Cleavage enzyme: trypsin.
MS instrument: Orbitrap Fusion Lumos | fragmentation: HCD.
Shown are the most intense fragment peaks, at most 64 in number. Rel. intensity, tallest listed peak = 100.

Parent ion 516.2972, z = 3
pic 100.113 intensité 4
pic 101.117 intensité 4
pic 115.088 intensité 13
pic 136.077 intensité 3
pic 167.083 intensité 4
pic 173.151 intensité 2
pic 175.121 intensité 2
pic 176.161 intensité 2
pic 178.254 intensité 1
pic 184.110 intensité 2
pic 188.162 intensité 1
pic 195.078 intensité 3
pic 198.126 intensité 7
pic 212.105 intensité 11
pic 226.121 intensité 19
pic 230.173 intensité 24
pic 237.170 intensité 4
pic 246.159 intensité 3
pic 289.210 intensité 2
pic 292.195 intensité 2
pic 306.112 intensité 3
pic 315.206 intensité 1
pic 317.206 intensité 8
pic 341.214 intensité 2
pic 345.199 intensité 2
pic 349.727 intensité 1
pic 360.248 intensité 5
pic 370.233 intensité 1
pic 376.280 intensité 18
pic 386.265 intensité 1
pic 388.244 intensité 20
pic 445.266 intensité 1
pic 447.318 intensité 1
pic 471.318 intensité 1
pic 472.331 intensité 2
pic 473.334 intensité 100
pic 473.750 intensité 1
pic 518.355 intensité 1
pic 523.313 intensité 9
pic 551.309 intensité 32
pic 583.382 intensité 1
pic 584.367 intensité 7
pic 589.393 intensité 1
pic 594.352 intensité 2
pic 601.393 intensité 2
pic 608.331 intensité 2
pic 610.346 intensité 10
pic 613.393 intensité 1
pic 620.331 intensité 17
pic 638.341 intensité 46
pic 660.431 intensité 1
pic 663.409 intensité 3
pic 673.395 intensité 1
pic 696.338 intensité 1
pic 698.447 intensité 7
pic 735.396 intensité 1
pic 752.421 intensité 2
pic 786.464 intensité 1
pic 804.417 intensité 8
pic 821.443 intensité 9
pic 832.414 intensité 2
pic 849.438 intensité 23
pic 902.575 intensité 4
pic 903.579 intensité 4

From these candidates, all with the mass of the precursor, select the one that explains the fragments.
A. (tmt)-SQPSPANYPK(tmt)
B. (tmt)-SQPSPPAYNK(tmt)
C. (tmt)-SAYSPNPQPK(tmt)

(C)
Matched b and y ion counts: 5 for A, 3 for B and 12 for C.

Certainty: confident
Marked peaks:
y1 376.280
y2 473.334
y2++ 237.170
y3 601.393
y4 698.447
y4++ 349.727
b1 317.206
b2 388.244
b3 551.309
b4 638.341
b5 735.396
b6 849.438
y3-H2O 583.382
y3-NH3 584.367
y4-NH3++ 341.214
b2-H2O 370.233
b4-H2O 620.331
b6-NH3 832.414
a1 289.210
a2 360.248
a3 523.313
a4 610.346
a6 821.443
PN-CO internal 184.110
PQ-CO internal 198.126
PN internal 212.105
PQ internal 226.121
immonium Y 136.077
whole tag 230.173